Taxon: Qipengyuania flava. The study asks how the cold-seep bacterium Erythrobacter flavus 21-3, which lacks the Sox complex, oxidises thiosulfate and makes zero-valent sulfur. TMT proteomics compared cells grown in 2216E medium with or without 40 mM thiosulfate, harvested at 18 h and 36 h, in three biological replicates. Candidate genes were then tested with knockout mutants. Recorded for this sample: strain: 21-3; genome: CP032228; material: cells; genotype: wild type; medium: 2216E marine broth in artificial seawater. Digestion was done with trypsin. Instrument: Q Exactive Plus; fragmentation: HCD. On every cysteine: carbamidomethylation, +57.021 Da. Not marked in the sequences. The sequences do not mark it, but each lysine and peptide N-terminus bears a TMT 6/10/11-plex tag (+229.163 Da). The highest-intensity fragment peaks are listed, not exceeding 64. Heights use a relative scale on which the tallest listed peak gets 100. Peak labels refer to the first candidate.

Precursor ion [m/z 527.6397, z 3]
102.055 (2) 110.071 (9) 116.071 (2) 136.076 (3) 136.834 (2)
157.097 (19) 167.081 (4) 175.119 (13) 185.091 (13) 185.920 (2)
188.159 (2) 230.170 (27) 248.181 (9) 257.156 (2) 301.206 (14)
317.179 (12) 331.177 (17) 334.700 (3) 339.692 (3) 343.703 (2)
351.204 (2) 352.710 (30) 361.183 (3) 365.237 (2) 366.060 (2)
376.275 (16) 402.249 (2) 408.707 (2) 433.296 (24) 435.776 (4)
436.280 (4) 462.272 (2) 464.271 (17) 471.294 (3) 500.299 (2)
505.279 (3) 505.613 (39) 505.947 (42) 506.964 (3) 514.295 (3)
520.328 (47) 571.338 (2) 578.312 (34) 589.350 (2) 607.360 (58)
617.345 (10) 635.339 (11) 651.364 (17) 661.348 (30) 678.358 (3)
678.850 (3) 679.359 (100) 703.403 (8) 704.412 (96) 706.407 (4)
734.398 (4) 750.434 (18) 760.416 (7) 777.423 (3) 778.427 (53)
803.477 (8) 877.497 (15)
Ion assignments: 376.275 = y1 | 433.296 = y2 | 520.328 = y3 | 607.360 = y4 | 704.412 = y5 | 352.710 = y5^2 | 803.477 = y6 | 402.249 = y6^2 | 301.206 = b1 | 464.271 = b2 | 578.312 = b3 | 679.359 = b4 | 778.427 = b5 | 877.497 = b6 | 589.350 = y4-18 | 343.703 = y5-18^2 | 661.348 = b4-18 | 760.416 = b5-18 | 651.364 = a4 | 750.434 = a5 | 157.097 = int(PS-28) | 167.081 = int(PS-18) | 185.091 = int(PS) | 136.076 = immonium Y | 230.170 = whole tag
Best hit: AYNTVVPSSGK 0.99
Elemental formula: C65[13C]8H119N15[15N]2O21
Calculated mass: 1579.8976 Da
Error: -0.2 ppm
Share of listed intensity explained: 73%
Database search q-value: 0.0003
From protein: Transcription termination factor Rho (rho, A0A222ES35)
Organism: Qipengyuania flava
Residues the ladder does not order: none